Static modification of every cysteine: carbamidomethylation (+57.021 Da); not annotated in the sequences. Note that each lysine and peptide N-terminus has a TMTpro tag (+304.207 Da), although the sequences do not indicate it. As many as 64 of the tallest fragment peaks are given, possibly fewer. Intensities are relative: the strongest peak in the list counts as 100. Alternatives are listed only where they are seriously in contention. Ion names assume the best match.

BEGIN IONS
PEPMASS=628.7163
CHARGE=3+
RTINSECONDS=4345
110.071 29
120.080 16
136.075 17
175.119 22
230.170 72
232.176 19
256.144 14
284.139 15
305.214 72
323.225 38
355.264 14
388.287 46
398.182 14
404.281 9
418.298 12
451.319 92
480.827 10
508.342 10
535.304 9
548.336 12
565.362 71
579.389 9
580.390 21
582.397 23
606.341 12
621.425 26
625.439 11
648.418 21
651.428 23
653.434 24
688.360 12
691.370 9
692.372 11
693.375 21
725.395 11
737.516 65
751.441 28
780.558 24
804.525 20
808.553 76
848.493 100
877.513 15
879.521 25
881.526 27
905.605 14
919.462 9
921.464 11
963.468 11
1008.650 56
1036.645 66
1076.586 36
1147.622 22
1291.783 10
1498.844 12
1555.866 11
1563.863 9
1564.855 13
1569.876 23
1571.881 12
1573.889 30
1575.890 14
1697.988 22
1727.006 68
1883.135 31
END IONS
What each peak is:
| m/z | ion |
|---|---|
| 451.319 | y1 |
| 565.362 | y2 |
| 751.441 | y3 |
| 848.493 | y4 |
| 1076.586 | y6 |
| 1147.622 | y7 |
| 737.516 | b1 |
| 808.553 | b2 |
| 905.605 | b3 |
| 1036.645 | b4 |
| 548.336 | y2-NH3 |
| 780.558 | a2 |
| 1008.650 | a4 |
| 398.182 | int. PWN |
| 305.214 | whole tag |
Assignment: KAPMPWNK (very strong, 99%)
Elemental formula: C69[13C]21H145N15[15N]6O19S
Backbone bonds with an ion: 7 of 7
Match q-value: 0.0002
Order taken from the database: none

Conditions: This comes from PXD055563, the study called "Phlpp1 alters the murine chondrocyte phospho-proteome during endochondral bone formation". The sample analysed here came from Mus musculus. The sample: material: chondrocytes; extract: total protein (unenriched); fraction: 01. Enzymatic digestion was performed using trypsin. The spectra were recorded on Orbitrap Fusion Lumos.